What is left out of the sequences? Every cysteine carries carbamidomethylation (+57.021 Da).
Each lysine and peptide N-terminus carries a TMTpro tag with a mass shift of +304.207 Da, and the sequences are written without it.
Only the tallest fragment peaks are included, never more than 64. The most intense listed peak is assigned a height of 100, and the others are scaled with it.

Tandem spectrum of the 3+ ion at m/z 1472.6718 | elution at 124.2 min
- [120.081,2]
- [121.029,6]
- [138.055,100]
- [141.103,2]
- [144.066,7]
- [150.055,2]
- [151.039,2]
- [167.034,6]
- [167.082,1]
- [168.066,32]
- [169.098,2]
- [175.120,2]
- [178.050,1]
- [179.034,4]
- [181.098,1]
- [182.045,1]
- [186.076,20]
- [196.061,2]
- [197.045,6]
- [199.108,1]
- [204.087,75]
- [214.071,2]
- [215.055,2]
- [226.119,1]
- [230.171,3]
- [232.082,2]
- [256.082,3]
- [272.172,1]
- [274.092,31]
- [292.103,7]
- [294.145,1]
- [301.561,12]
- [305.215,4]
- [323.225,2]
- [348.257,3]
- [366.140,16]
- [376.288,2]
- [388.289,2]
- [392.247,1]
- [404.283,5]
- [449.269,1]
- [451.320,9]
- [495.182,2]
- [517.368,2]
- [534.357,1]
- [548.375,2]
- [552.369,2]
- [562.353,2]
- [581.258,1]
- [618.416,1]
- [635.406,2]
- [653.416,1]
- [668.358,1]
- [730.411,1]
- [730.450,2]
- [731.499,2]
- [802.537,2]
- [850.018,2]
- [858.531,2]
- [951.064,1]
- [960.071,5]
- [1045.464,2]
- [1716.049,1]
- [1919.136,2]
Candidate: VLTLAN[Glycan:HexNAc5Hex5NeuAc3]FTTK via the M+1 peak, probability 90%
Mods: an N-glycan of composition HexNAc5Hex5NeuAc3 on N6
Molecular formula: C170[13C]14H302N22[15N]4O95
Calculated mass: 4413.9951 Da
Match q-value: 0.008
Protein's organism: Mus musculus
Stretches of unproven order: N6-F7
Ions assigned: 451.320 y1, 552.369 y2, 653.416 y3, 404.283 b1, 517.368 b2, 618.416 b3, 731.499 b4, 802.537 b5, 534.357 y2-H2O, 635.406 y3-H2O, 376.288 a1, 138.055 HexNAc fragment oxonium, 144.066 HexNAc fragment oxonium, 168.066 HexNAc-2H2O oxonium, 186.076 HexNAc-H2O oxonium, 204.087 HexNAc oxonium, 274.092 NeuAc-H2O oxonium, 292.103 NeuAc oxonium, 366.140 HexHexNAc oxonium, 858.531 Y0^2, 960.071 Y1^2, 1716.049 Y0, 1919.136 Y1, 120.081 immonium F, 305.215 tag ion

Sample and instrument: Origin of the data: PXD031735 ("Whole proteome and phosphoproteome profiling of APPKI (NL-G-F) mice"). The specimen is from Mus musculus. Sample conditions: material: brain. The proteins were cleaved with trypsin. Instrument: Q Exactive HF, HCD.